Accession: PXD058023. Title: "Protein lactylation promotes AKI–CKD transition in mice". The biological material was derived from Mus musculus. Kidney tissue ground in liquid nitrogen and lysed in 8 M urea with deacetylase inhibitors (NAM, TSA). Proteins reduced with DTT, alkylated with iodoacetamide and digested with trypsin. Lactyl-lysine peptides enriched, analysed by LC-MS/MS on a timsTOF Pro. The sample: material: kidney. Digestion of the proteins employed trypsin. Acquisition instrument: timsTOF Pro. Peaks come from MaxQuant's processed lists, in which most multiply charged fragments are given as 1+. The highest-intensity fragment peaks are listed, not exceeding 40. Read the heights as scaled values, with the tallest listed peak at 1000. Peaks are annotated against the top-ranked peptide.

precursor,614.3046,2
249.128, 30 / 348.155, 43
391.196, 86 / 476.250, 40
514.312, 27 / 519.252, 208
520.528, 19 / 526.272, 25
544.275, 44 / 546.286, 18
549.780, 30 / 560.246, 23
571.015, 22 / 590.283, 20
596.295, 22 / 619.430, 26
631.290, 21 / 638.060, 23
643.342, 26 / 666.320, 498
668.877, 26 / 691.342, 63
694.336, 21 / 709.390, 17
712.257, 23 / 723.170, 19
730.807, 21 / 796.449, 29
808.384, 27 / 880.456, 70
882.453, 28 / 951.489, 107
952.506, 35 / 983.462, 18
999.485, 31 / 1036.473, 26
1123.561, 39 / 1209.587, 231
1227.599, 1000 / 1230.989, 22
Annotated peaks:
m/z 348.155: b3
m/z 391.196: y3
m/z 476.250: y7++
m/z 519.252: y4
m/z 544.275: b4-H2O
m/z 549.780: y8++
m/z 666.320: y5
m/z 691.342: b5-H2O
m/z 880.456: y6
m/z 951.489: y7
m/z 1036.473: b8-NH3
m/z 1227.599: prec
Best hit: EFAK[hydroxyisobutyryl]FQSER, 90%
Modified residues: hydroxyisobutyrylation on K4 | Molecular formula: C55H82N14O18 | Precursor mass error: +1.2 ppm | Explained intensity: 71% | Bond coverage: 6 of 8 | From protein: Integrin beta-5 (Itgb5, O70309) | Species: Mus musculus | Order taken from the database: S7-R9